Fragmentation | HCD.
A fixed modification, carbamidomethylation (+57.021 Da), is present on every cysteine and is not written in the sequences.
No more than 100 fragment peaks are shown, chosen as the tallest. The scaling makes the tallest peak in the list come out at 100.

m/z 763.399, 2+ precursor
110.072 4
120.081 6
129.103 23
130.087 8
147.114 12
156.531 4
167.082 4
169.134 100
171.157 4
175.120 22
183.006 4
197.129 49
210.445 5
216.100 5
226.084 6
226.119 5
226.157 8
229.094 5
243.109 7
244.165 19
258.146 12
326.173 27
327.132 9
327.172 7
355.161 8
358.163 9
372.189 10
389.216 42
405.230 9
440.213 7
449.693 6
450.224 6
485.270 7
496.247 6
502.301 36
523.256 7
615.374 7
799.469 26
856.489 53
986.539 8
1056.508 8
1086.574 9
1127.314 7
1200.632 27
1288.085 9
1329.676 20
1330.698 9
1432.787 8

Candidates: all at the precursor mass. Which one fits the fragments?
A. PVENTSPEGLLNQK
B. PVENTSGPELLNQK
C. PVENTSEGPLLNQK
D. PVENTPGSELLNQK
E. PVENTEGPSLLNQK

PVENTEGPSLLNQK, listed as E. Matched b and y ion counts: 10 for A, 10 for B, 10 for C, 10 for D and 12 for E.

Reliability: confident, 99%
Annotation: 147.114 -> y1+; 389.216 -> y3+; 502.301 -> y4+; 615.374 -> y5+; 799.469 -> y7+; 856.489 -> y8+; 1086.574 -> y10+; 1200.632 -> y11+; 1329.676 -> y12+; 197.129 -> b2+; 326.173 -> b3+; 440.213 -> b4+; 129.103 -> y1-H2O+; 130.087 -> y1-NH3+; 258.146 -> y2-NH3+; 372.189 -> y3-NH3+; 485.270 -> y4-NH3+; 523.256 -> b5-H2O+; 169.134 -> a2+; 216.100 -> internal NT; 243.109 -> internal NQ